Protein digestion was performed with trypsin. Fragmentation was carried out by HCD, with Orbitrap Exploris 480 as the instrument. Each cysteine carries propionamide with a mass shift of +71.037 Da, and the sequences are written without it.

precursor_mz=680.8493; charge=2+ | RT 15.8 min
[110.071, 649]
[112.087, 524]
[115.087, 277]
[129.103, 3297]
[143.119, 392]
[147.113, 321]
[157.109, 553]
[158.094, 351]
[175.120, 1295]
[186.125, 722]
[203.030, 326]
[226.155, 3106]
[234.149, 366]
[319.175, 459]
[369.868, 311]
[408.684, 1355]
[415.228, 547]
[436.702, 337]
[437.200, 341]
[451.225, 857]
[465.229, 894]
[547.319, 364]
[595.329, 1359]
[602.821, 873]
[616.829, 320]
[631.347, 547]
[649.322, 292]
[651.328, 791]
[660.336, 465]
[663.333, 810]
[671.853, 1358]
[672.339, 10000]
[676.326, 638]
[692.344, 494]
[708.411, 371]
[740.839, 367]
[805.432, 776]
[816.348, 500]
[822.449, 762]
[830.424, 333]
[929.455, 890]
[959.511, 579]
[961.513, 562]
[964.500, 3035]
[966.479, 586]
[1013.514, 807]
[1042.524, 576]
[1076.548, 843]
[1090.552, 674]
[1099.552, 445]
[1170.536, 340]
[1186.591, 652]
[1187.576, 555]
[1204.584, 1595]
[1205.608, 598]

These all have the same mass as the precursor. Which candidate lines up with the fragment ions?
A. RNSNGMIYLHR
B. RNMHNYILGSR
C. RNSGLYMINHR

Answer: B

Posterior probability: 0.99
Annotated peaks:
- imm. H, 110.07
- imm. R-NH3, 112.09
- y1-H2O, 157.11
- y1-NH3, 158.09
- y1, 175.12
- y3, 319.18
- b6^2+, 408.68
- y4-NH3, 415.23
- b7^2+, 465.23
- p-H2O^2+, 671.85
- p-NH3^2+, 672.34
- y6, 708.41
- y7-NH3, 805.43
- b6, 816.35
- y7, 822.45
- b7, 929.46
- y8, 959.51
- b8, 1042.52
- y9, 1090.55
- b9, 1099.55
- b10, 1186.59
- y10-NH3, 1187.58
- y10, 1204.58